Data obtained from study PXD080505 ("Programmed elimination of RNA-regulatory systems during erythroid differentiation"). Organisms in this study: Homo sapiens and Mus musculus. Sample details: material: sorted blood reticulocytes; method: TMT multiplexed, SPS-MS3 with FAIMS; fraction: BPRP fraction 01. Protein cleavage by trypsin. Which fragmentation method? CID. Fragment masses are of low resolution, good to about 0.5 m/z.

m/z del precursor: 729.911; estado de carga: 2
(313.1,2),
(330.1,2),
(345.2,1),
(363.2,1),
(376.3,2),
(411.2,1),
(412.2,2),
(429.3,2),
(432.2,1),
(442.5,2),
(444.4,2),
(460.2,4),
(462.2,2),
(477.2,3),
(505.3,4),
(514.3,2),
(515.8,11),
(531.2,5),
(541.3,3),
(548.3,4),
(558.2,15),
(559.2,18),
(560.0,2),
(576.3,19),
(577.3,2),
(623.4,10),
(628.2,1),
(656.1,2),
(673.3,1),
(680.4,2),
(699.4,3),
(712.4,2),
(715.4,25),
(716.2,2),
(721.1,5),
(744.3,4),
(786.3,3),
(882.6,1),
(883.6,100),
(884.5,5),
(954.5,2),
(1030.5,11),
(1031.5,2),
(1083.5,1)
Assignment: VNSGAFPAPIEK[TMT6plex]
Chance of being right: 0.99
Mods: a TMT 6/10/11-plex tag on K12
Explained intensity: 83%
Order not fixed by the main ion series: V1-N2, S3-A5, P9-I10
Annotation:
376.3  y1
505.3  y2
715.4  y4
786.3  y5
883.6  y6
1030.5  y7
515.8  y7++
623.4  y10++
576.3  b6
673.3  b7
744.3  b8
954.5  b10
412.2  b5-NH3
558.2  b6-H2O
559.2  b6-NH3
548.3  a6
560.0  b6-NH3 isotope
577.3  b6 isotope
716.2  y4 isotope
884.5  y6 isotope
1031.5  y7 isotope